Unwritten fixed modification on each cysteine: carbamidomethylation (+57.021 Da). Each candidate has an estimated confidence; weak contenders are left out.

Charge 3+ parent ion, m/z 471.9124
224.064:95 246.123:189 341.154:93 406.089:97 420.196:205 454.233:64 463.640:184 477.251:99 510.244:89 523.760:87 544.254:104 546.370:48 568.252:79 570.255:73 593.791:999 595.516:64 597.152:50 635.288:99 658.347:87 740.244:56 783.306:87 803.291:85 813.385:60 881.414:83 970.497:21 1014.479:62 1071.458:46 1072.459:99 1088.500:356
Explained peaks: 568.25 (y(4)); 420.20 (y(6)²⁺ +DR); 544.25 (y(8)²⁺ +FT); 593.79 (y(9)²⁺ +V)
Candidates: {"VKVFTDRDFMR": 0.90}
Formula: C63H100N18O17S
Monoisotopic mass: 1412.7235 Da
Cleavages seen: 4 of 10
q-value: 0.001
From protein: DUF3857 domain-containing protein (SAMN05444388_101365, A0A1M5GDM5)

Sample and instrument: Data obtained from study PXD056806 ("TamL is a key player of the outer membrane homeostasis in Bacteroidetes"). The specimen is from Flavobacterium johnsoniae. Experimental condition: medium: CYE medium. The protease here was trypsin. For these measurements the instrument was timsTOF Pro.